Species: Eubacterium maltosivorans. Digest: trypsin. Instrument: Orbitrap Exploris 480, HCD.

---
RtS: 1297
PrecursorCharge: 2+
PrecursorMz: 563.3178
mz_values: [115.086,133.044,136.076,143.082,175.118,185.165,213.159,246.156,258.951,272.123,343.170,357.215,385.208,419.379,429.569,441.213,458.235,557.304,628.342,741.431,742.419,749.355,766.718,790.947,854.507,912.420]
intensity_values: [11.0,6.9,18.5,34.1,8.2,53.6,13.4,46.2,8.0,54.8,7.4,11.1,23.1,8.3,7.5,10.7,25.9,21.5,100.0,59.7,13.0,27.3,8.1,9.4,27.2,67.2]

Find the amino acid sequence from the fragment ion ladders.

Since the precursor at m/z 563.3178 has charge 2+, its neutral mass is 1124.621 Da.

y series, C-terminal end first, starting from the mass of water plus a proton (19.018):
y1 175.118: +156.100 = R
y2 246.156: +71.038 = A
y4 458.235: +212.079 = a mass that would fit D + P
y5 557.304: +99.069 = V
y6 628.342: +71.038 = A
y7 741.431: +113.089 = L/I
y8 854.507: +113.076 = L/I
Interval from the last y ion to the full peptide (MH+): 271.12 = a mass that would fit D + R

The b series goes from the N-terminus, and its starting value is a proton (1.007):
b2 143.082: +142.075 = possibly A + A
b3 272.123: +129.041 = E
b4 385.208: +113.085 = L/I

Combined: [142.075]ELLAV[212.079]AR. These steps give only the mass of each gap. I and L are not distinguished.

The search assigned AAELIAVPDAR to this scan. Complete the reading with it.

142.075: AA, 142.074 by calculation
212.079: PD, 212.080 by calculation
Whole peptide: calculated 1124.619 Da, measured 1124.621.

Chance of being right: 0.99
What each peak is: a2 at 115.09 | b2 at 143.08 | y1 at 175.12 | y2 at 246.16 | b3 at 272.12 | y3-18 at 343.17 | a4 at 357.22 | b4 at 385.21 | y4-17 at 441.21 | y4 at 458.24 | y5 at 557.30 | y6 at 628.34 | y7 at 741.43 | y8 at 854.51